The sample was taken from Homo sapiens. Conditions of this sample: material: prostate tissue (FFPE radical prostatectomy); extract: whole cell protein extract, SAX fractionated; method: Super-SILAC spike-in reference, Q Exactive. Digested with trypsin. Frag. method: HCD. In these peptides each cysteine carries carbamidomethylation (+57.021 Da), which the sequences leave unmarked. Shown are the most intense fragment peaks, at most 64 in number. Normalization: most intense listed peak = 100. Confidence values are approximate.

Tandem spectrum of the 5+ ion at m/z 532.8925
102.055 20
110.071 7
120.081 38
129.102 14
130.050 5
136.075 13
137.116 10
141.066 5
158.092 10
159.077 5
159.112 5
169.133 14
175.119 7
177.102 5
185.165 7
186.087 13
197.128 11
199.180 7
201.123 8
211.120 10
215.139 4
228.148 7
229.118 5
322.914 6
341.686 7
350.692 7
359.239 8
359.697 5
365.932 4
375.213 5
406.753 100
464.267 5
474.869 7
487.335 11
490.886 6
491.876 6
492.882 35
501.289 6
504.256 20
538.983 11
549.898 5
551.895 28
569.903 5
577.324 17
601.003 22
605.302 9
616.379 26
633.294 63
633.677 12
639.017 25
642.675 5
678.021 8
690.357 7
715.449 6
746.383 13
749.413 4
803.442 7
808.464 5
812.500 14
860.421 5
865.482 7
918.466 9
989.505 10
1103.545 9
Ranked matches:
  ARFEELNADLFRGTLDPVEKALR, probability 99%
Mods: none | Calculated monoisotopic mass: 2659.4082 Da | Intensity explained: 66% | Protein: Heat shock cognate 71 kDa protein (HSPA8, P11142) | Location: 300-322 | Taxon: Homo sapiens
Assignments:
imm. E 102.055
imm. F 120.081
int(GT-H2O) 141.066
y1-NH3 158.092
int(GT) 159.077
int(PV-CO) 169.133
y1 175.119
int(NA) 186.087
int(PV) 197.128
int(DL-CO) 201.123
b2-NH3 211.120
int(TL) 215.139
b2 228.148
int(DL) 229.118
y3 359.239
b3 375.213
y7++ 406.753
y8++ 464.267
y4 487.335
y13+++ 501.289
b4 504.256
y14+++ 538.983
y15+++ 577.324
y16+++ 601.003
a5 605.302
y5 616.379
b5 633.294
y17+++ 639.017
y6 715.449
b6 746.383
y7 812.500
b7 860.421
y15++ 865.482